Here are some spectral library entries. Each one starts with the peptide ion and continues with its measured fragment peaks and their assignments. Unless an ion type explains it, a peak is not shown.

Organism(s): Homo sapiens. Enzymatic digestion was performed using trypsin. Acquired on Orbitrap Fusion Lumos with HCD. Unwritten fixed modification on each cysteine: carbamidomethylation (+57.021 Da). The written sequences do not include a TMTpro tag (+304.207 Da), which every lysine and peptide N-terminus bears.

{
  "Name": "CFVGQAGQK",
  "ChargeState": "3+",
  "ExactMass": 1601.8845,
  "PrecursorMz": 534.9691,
  "MZ": [120.081, 186.087, 257.125, 281.680, 285.156, 305.214, 310.191, 356.195, 437.251, 451.320, 465.246, 561.368, 562.352, 579.379, 584.319, 612.314, 619.374, 636.400, 683.387, 690.410, 707.437, 711.382, 768.403, 868.466, 875.489, 892.515, 896.461, 967.497],
  "rel": [24.83, 20.90, 5.78, 12.46, 2.86, 9.80, 6.30, 15.64, 3.32, 78.56, 51.27, 3.01, 10.55, 48.90, 11.90, 100.00, 9.25, 54.64, 10.85, 3.27, 22.46, 47.75, 28.27, 4.53, 3.47, 3.20, 17.79, 4.24],
  "annotation": ["F immonium", "int(GQ)", "int(GQA)", "y(2)-NH3++", "int(VGQ)", "tag ion", "y(3)-NH3++", "int(VGQA)", "a(1)", "y(1)", "b(1)", "y(2)-H2O", "y(2)-NH3", "y(2)", "a(2)", "b(2)", "y(3)-NH3", "y(3)", "a(3)", "y(4)-NH3", "y(4)", "b(3)", "b(4)", "a(5)", "y(6)-NH3", "y(6)", "b(5)", "b(6)"]
}
Certainty: 0.99